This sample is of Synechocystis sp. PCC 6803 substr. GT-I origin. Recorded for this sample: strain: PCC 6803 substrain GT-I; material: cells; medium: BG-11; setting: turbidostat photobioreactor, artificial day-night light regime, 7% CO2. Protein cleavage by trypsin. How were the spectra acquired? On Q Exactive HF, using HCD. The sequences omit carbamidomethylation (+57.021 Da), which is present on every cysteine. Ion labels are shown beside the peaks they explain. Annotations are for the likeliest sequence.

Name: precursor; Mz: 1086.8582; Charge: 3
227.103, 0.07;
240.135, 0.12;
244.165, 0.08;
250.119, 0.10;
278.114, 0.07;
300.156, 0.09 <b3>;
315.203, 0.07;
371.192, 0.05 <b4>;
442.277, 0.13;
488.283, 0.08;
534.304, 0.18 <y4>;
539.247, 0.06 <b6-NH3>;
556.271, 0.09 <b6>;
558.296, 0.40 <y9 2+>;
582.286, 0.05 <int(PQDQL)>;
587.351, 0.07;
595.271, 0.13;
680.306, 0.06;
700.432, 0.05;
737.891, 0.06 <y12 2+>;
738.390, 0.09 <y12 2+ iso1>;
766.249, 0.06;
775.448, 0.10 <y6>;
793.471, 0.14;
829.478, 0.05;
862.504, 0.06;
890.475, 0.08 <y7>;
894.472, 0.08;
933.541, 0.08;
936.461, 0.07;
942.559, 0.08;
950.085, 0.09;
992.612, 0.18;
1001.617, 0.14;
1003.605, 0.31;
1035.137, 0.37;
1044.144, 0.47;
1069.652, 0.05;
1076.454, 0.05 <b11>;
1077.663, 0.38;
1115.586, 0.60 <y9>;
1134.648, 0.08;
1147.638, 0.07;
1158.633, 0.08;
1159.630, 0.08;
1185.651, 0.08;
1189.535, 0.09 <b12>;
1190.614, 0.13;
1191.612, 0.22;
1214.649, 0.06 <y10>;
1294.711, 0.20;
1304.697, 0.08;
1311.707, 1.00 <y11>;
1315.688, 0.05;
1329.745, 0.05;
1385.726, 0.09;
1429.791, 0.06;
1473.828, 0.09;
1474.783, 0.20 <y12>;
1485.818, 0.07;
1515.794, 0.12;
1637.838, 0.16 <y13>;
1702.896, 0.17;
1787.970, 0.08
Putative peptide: DALANAM[Oxidation]QGMGISTMIYYPVPQDQLPVYR (prob. 0.45); DALANAMQGM[Oxidation]GISTMIYYPVPQDQLPVYR (prob. 0.45)
The doubt is over which residue is modified.
Protein's organism: Synechocystis sp.